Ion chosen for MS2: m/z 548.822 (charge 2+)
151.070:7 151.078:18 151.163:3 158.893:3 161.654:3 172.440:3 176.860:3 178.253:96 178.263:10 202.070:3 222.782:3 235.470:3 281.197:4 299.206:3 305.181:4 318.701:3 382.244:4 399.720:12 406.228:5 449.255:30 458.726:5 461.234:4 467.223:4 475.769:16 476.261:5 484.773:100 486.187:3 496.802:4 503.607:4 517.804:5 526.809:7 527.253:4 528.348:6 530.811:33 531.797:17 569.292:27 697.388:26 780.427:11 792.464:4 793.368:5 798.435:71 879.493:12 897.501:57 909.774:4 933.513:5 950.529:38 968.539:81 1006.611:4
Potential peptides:
- KAVTKYTSAK [0.99]
Modified residues: none; Monoisotopic mass: 1095.6288 Da; Share of listed intensity explained: 66%; Bonds covered: 9 of 9; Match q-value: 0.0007; Measured neutral mass: 1095.629 Da; Stretches of unproven order: none
Assigned peaks:
281.197 → b3-H2O
299.206 → b3
305.181 → y3
382.244 → b4-H2O
399.720 → y7(2+)
406.228 → y4
449.255 → y8(2+)
475.769 → b9(2+)
476.261 → y9-NH3(2+)
484.773 → y9(2+)
528.348 → b5
569.292 → y5
697.388 → y6
780.427 → y7-H2O
792.464 → b7
798.435 → y7
879.493 → b8
897.501 → y8
950.529 → b9
968.539 → y9

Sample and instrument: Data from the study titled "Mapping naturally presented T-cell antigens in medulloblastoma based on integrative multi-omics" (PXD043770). This one is from Homo sapiens. Conditions of this sample: material: brain tumor tissue; clinical group: medulloblastoma; extract: HLA class I immunoprecipitation (W6/32). Which protease was used? None; the peptides were measured undigested. The mass spectrometer used was Orbitrap Fusion Lumos, with CID as the fragmentation method.